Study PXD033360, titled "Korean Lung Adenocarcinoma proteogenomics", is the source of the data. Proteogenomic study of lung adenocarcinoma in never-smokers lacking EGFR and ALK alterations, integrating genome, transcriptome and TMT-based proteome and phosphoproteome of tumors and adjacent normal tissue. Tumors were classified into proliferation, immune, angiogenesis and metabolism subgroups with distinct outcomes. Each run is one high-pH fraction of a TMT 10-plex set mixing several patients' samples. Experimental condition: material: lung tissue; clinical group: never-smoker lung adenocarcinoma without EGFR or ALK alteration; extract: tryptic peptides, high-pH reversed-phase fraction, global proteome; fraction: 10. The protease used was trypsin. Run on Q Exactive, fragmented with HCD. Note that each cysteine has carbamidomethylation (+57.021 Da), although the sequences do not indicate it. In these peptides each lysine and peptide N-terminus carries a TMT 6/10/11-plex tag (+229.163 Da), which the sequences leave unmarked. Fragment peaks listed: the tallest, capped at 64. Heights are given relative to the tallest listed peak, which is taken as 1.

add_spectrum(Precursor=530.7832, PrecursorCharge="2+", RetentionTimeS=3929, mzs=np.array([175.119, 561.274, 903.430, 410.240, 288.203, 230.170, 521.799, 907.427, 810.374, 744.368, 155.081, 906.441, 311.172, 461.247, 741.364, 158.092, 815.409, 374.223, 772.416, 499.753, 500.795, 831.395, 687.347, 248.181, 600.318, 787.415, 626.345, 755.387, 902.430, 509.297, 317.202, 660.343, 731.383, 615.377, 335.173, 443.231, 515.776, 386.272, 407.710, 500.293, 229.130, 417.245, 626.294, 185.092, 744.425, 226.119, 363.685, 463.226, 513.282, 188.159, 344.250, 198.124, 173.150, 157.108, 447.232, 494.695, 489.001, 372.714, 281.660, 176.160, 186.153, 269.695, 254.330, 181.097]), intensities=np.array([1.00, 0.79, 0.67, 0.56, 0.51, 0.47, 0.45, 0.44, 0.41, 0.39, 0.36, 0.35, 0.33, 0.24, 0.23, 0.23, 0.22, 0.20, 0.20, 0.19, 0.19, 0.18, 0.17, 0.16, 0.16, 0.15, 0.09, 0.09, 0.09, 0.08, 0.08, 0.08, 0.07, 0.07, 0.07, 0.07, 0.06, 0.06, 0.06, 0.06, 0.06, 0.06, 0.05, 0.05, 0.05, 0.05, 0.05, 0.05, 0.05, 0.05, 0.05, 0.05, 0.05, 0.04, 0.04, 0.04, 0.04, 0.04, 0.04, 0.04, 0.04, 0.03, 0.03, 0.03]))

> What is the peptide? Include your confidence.
SGPESGAAR
Confidence: 99%

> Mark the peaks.
| m/z | ion |
|---|---|
| 175.12 | y_1 |
| 230.17 | whole tag |
| 744.37 | b_6 |
| 461.25 | y_5 |
| 158.09 | y_1-17 |
| 815.41 | b_7 |
| 374.22 | b_2 |
| 687.35 | b_5 |
| 600.32 | b_4 |
| 787.42 | a_7 |
| 317.20 | b_1 |
| 335.17 | y_7-18^2+ |
| 229.13 | y_2-17 |
| 157.11 | y_1-18 |